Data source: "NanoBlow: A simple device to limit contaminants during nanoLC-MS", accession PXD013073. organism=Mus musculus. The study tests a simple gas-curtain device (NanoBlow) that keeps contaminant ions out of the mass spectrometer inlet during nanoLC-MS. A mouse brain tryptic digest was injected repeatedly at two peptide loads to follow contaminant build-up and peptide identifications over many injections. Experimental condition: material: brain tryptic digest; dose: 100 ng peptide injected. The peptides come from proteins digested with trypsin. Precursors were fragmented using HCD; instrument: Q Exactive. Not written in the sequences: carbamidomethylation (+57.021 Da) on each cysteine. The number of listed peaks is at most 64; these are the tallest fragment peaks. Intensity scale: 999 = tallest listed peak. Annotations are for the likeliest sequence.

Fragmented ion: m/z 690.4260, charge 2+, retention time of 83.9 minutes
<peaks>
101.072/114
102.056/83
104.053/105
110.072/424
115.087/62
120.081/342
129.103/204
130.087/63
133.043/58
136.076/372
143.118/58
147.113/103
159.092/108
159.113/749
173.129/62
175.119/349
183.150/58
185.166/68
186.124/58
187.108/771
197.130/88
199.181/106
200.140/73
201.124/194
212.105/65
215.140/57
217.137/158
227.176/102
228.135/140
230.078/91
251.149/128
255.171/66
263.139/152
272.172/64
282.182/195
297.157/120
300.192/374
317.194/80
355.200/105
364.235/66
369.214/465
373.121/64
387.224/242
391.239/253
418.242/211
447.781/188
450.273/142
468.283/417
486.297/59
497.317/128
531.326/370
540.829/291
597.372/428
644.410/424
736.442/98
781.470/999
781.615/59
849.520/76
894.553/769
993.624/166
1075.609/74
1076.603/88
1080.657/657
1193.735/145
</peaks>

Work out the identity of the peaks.
y1 +R (175.12), y3 +AA (317.19), y4 +T (418.24), y5 +I (531.33), y6 +L (644.41), y7 +H (781.47), y7²⁺ (391.24), y8 +I (894.55), y8²⁺ (447.78), y9 +V (993.62), y9²⁺ (497.32), y10 +S (1080.66), y10²⁺ (540.83), y11 +I (1193.74), y11²⁺ (597.37), b2 +SV (187.11), b3 +I (300.19), b4 +S (387.22), b5 +V (486.30), b7 +IH (736.44), b8 +L (849.52), b3-H2O (282.18), b4-H2O (369.21), b5-H2O (468.28), a2 (159.11), internal-IS-CO (173.13), internal-IT-H2O (197.13), internal-LI-CO (199.18), internal-IS (201.12), internal-IT (215.14), internal-LI (227.18), internal-IH (251.15), internal-IHL (364.24), imm(H) (110.07)

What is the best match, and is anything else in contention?
SVISVIHLITAAR (almost certain, 99%)

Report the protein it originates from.
CDP-diacylglycerol--inositol 3-phosphatidyltransferase (Cdipt, Q8VDP6), residues 187 to 199.

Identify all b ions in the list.
b2, b3, b4, b5, b7 and b8.